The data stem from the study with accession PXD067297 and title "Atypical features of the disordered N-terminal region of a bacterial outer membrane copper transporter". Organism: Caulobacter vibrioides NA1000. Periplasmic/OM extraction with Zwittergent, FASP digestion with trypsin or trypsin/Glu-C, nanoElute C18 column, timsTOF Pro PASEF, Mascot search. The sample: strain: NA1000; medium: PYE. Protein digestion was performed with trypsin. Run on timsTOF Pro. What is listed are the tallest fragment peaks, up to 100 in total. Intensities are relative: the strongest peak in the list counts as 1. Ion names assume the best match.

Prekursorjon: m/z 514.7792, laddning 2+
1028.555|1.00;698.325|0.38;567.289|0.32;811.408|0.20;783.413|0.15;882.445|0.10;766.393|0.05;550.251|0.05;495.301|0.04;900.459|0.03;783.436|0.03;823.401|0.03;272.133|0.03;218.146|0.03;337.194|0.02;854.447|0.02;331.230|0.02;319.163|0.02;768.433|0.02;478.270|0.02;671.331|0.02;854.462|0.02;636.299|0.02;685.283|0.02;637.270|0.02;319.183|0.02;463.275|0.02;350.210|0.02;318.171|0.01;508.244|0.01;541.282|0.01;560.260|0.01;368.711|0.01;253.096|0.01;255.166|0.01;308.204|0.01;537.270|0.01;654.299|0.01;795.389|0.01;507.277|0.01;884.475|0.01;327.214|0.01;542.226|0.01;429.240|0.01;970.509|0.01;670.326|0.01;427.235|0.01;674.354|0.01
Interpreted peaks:
218.146 y2 +AK
331.230 y3 +L
674.354 y6 +PDM
567.289 b5
698.325 b6 +M
811.408 b7 +L
882.445 b8 +A
560.260 y5-17
854.447 y8-18
337.194 b3-18
550.251 b5-17
327.214 a3
670.326 a6
783.413 a7
1028.555 parent
542.226 int(PTPDM)
Best candidate: RPTPDMLAK - 99%
Modified residues: none; Precursor mass error: -4.5 ppm; Bonds covered: 5 of 8; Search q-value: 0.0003; Organism: Caulobacter vibrioides; Measured neutral mass: 1027.544 Da